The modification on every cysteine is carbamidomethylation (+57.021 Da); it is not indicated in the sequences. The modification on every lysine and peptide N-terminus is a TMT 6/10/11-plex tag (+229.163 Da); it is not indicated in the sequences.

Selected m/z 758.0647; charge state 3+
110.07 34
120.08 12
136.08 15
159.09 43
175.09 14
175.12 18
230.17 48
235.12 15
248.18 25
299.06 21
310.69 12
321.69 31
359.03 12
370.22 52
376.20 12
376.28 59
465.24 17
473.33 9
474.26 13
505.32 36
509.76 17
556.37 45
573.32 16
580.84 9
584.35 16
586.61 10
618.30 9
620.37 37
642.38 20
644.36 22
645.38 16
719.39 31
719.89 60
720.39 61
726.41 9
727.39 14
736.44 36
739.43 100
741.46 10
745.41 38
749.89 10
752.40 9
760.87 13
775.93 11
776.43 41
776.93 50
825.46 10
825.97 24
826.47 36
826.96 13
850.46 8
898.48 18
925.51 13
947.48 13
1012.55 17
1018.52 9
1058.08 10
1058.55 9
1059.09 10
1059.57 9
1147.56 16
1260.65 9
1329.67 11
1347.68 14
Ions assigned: {"y1": 376.28, "y2": 505.32, "y3": 642.38, "y3++": 321.69, "y4": 739.43, "y4++": 370.22, "y5": 925.51, "y6": 1012.55, "b4": 573.32, "b5": 644.36, "b6": 745.41, "b7": 947.48, "b8": 1018.52, "b9": 1147.56, "b10": 1260.65, "b11": 1347.68, "b6-H2O": 727.39, "b11-H2O": 1329.67, "immonium H": 110.07, "immonium W": 159.09, "tag ion": 230.17}
Leading candidate: SGAQATW(ox)AELSWPHEK (90%)
Modifications: oxidation on W7
Explained intensity: 42%
Protein: Hemopexin (Hpx, P20059)
Organism: Rattus norvegicus
Precursor neutral mass: 2271.172 Da
Residues whose order the peaks leave open: S1-Q4

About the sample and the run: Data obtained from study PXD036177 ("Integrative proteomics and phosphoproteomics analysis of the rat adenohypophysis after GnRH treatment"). Sampled organism(s): Rattus norvegicus. Sample details: material: adenohypophysis; multiplexed conditions: negative control and GnRH (gonadorelin) treated. The enzyme used for digestion was trypsin. Peptides were fragmented with HCD and the spectra were recorded on Q Exactive HF.